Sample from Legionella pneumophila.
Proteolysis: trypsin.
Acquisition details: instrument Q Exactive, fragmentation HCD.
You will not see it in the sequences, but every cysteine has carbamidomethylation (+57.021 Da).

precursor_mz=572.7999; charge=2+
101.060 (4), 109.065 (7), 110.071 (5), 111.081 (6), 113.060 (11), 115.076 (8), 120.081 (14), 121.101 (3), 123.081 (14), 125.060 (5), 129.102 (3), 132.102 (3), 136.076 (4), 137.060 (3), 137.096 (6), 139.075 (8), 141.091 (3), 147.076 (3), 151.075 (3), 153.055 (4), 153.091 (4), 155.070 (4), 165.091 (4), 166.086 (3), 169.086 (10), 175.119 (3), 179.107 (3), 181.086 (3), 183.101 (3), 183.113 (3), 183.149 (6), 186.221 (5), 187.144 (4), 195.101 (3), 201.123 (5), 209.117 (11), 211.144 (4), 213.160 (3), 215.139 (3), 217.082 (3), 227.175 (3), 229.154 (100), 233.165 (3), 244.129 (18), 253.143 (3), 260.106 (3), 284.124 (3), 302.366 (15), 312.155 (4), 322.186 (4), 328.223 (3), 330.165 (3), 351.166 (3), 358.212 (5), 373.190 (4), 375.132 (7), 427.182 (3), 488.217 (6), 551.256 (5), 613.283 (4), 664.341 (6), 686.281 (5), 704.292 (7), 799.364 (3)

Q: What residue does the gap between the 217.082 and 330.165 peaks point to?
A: The peaks are 113.083 apart, matching leucine or isoleucine (L/I) with residue mass 113.084.

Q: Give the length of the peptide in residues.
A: 10 residues long.

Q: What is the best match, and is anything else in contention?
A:
  DTLDCVIVPL 0.99

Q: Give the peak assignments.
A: 132.10 (y1) | 211.14 (y2-H2O) | 217.08 (b2) | 229.15 (y2) | 312.16 (b3-H2O) | 328.22 (y3) | 330.17 (b3) | 373.19 (internal-CVI) | 375.13 (internal-DCV) | 427.18 (b4-H2O) | 488.22 (internal-LDCV) | 686.28 (b6-H2O) | 704.29 (b6) | 799.36 (b7-H2O)

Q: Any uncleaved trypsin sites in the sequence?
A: No missed sites.

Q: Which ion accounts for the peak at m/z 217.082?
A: m/z 217.082 is identified as b2, representing the first 2 residues (DT), charge 1+.